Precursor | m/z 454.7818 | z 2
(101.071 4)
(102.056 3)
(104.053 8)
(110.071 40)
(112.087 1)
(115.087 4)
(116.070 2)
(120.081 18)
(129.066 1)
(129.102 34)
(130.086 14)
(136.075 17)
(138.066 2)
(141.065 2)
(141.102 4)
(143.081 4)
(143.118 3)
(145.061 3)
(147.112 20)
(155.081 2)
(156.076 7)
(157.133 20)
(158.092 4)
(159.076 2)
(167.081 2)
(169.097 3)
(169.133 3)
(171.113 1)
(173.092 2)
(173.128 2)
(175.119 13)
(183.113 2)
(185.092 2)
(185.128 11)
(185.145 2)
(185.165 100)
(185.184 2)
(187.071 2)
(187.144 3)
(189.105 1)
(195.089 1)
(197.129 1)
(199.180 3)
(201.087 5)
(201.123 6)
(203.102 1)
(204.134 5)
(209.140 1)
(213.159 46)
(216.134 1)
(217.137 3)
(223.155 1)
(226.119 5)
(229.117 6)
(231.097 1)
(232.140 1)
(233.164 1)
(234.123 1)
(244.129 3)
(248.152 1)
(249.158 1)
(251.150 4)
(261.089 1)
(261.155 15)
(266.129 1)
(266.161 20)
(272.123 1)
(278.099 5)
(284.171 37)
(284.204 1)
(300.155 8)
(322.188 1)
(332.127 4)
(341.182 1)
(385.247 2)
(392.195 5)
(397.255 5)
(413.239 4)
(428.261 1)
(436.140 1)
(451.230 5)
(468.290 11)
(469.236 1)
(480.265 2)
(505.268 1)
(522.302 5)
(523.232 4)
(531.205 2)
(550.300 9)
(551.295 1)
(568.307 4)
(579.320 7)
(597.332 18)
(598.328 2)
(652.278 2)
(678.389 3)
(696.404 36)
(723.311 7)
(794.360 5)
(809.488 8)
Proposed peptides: {"VLVEAIHK": "confident, 99%"}
PTMs: none | Chemical formula: C42H73N11O11 | Share of listed intensity explained: 67% | Measured neutral mass: 907.549 Da | Stretches of unproven order: none
Peaks accounted for:
185.165  a2
213.159  b2
110.071  imm(H)
284.171  y2
696.404  y6
129.102  y1-H2O
147.112  y1
157.133  int(AI-CO)
266.161  y2-H2O
597.332  y5
130.086  y1-NH3
185.128  int(AI)
468.290  y4
300.155  int(VEA)
809.488  y7
579.320  y5-H2O
229.117  int(VE)
201.123  int(VE-CO)
201.087  int(EA)
451.230  int(EAIH)
397.255  y3
413.239  int(LVEA)
251.150  int(IH)
102.056  imm(E)
678.389  y6-H2O
173.092  int(EA-CO)
322.188  int(AIH)
223.155  int(IH-CO)

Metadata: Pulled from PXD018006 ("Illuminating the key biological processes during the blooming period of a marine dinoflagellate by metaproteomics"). The material is from Prorocentrum donghaiense. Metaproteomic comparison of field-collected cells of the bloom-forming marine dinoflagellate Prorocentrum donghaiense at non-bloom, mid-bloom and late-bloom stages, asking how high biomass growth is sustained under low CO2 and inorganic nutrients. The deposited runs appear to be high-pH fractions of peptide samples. Sample details: material: cells (field phytoplankton); setting: coastal sea, dinoflagellate bloom area; extract: tryptic peptides, high-pH reversed-phase fraction. The peptides come from proteins digested with trypsin. How were the spectra acquired? On Q Exactive HF, using HCD.